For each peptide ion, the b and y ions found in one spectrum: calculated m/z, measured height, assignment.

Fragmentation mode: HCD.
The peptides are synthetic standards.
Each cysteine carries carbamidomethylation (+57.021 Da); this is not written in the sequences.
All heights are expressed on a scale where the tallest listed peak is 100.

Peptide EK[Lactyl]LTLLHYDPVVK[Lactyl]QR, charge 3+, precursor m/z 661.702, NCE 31
175.119 61 y1
301.685 16 y4²⁺
303.178 12 y2
330.166 45 b2
399.745 25 y6²⁺
443.250 8 b3
454.266 17 b7²⁺
503.294 38 y3
593.311 20 b9²⁺
602.362 59 y4
607.320 73 y9²⁺
663.862 43 y10²⁺
701.430 10 y5
720.404 16 y11²⁺
770.466 4 b6
770.928 45 y12²⁺
798.483 100 y6
827.470 43 y13²⁺
913.510 48 y7
1076.573 55 y8
1213.632 31 y9
1326.716 1 y10
1439.801 1 y11
1480.805 3 b12

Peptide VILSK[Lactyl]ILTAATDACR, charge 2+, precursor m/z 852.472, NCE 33
175.119 92 y1
213.160 100 b2
326.244 22 b3
613.392 39 b5

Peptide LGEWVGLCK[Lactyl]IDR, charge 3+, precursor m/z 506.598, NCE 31
171.113 19 b2
175.119 73 y1
290.146 29 y2
300.155 31 b3
302.177 2 y4²⁺
403.230 33 y3
467.245 4 y7²⁺
486.235 13 b4
516.779 100 y8²⁺
585.303 15 b5
603.346 59 y4
609.819 8 y9²⁺
614.823 3 b10²⁺
642.325 20 b6
755.409 9 b7
763.377 2 y5
876.461 5 y6
933.482 9 y7

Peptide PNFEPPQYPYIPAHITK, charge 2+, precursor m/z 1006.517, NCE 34
147.113 45 y1
212.103 100 b2
359.171 62 b3
488.214 38 b4
498.303 20 y4
585.267 27 b5
666.393 66 y6
762.914 34 y13²⁺
1039.594 47 y9
1524.821 61 y13

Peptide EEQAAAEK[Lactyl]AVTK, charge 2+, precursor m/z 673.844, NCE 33
147.113 13 y1
248.160 29 y2
259.092 14 b2
347.229 20 y3
387.151 22 b3
409.735 5 y7²⁺
418.266 30 y4
445.253 1 y8²⁺
458.188 9 b4
529.225 5 b5
600.262 2 b6
618.382 38 y5
729.305 1 b7
747.425 53 y6
818.462 100 y7
889.499 97 y8
960.536 75 y9
1000.458 1 b9
1088.595 16 y10